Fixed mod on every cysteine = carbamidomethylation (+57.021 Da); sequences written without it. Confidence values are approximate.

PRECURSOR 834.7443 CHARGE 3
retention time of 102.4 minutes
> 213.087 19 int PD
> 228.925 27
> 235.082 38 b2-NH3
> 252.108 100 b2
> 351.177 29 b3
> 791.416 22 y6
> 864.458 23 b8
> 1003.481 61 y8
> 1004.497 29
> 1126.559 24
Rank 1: NHVSIAELYETELPDKEQCVK 0.90
Modified residues: only the fixed ones; Molecular formula: C108H172N28O38S; Share of listed intensity explained: 78%; Cleavages seen: 5 of 20; From protein: Alpha-soluble NSF attachment protein (snap-1, Q18921); Residues whose order the peaks leave open: N1-H2, S4-L8, Y9-L13, P14-D15, K16-K21

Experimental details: In terms of species, the sample is from Caenorhabditis elegans. Conditions of this sample: material: whole animals, neuronal proteins labelled by TurboID; genotype: pan-neuronal pkc-1(A160E) gain of function; pan-neuronal TurboID; time: young adult; extract: streptavidin-enriched proteins, total peptides. enzyme=trypsin. Fragment spectra were generated by HCD and measured on Q Exactive HF.